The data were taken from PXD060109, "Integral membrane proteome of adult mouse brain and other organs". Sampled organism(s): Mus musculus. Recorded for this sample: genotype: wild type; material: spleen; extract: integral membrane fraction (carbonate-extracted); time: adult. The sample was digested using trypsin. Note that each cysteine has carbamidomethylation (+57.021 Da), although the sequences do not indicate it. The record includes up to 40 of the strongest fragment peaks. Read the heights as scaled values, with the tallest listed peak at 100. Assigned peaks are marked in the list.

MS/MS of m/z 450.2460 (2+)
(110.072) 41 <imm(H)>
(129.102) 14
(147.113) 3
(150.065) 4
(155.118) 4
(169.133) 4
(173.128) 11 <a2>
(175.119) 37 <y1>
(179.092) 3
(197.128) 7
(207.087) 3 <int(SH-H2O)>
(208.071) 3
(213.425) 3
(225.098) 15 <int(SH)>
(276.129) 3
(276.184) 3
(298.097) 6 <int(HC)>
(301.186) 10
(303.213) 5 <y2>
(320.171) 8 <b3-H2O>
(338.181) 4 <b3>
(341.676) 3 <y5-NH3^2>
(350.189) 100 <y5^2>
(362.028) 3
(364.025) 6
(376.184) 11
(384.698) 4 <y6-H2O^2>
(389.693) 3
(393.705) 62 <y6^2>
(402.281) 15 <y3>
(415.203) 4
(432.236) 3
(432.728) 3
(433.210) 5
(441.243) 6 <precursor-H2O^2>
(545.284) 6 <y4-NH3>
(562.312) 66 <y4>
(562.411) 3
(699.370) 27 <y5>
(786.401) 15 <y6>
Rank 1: LSHCVKR (confidence 99%)
Modifications: only the fixed ones; Chemical formula: C37H66N14O10S; Precursor error: -3.6 ppm; Source protein: Bone marrow proteoglycan (Prg2, Q61878); Neutral mass: 898.477 Da; Order taken from the database: none